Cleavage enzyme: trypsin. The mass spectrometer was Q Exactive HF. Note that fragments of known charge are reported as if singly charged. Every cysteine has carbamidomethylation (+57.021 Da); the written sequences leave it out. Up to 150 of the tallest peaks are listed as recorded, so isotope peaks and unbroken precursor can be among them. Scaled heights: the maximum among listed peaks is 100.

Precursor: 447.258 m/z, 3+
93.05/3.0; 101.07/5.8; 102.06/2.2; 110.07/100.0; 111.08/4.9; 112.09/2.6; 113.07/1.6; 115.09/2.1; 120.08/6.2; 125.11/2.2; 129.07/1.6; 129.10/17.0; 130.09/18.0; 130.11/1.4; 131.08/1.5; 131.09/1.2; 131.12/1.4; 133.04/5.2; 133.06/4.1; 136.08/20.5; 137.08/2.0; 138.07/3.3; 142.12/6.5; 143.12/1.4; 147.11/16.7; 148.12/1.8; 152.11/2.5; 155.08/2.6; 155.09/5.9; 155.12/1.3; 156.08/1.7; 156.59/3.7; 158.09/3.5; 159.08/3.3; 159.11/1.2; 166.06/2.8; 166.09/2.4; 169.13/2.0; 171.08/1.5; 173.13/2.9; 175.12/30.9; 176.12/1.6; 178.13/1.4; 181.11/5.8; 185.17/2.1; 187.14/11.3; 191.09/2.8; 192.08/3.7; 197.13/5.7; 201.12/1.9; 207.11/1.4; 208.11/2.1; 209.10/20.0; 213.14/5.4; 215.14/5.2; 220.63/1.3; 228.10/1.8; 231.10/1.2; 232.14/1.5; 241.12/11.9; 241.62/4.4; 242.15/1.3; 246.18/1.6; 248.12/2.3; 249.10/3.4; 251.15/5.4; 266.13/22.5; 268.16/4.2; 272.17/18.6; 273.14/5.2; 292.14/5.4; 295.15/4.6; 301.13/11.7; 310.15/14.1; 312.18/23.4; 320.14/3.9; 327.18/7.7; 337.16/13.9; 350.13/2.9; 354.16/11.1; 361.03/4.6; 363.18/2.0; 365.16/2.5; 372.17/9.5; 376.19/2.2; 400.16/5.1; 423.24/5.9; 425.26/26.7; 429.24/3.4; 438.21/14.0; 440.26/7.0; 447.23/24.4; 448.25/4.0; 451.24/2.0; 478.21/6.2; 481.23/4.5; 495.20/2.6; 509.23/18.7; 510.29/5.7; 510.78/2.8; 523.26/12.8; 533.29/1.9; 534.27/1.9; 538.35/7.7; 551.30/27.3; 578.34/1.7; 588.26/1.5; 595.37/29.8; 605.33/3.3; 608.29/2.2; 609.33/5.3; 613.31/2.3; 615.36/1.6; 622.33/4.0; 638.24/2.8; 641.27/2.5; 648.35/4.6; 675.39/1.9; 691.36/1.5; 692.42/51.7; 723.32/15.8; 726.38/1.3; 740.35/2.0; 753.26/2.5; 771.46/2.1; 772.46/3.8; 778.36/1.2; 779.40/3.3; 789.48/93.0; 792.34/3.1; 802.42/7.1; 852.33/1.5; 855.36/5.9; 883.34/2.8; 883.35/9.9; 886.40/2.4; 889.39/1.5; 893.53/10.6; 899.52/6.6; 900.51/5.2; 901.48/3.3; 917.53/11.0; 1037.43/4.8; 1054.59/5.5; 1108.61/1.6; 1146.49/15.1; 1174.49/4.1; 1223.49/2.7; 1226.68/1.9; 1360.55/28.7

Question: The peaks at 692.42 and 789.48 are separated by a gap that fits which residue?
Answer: That is a gap of 97.06, so it matches proline (P) (residue mass 97.05).

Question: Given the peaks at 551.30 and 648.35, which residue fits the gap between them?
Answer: A residue mass of 97.05, that of proline (P), matches the observed gap of 97.05.

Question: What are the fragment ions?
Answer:
imm H	110.07
y7+	789.48
y6+	692.42
y1+	175.12
y5+	595.37
b5+	551.30
y3+	425.26
y2+	312.18
int HQ	266.13
int AH	209.10
int TAH	310.15
int TAHQ	438.21
int AHQ	337.16
a2+	187.14
y8+	917.53
y4+	538.35
b8+	802.42
b4+	423.24
imm Q	101.07
int AH-CO	181.11
b2-H2O+	197.13
y9+	1054.59
int TAH-H2O	292.14
y3++	213.14
b2+	215.14
y8-NH3+	900.51
imm H isotope	111.08
y2-NH3+	295.15
b6+	648.35
b3-H2O+	268.16
y2++	156.59
y1-NH3+	158.09
y11-NH3++	605.33
int PG	155.08
imm R-NH3	112.09
b5-NH3+	534.27
b5-H2O+	533.29
y11+	1226.68
y5-NH3+	578.34
y1+ isotope	176.12
y10-NH3+	1108.61
int PPGLLH	615.36

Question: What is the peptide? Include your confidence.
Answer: LTAHQPPGLLHR
Match confidence: 99%
Next best: n/a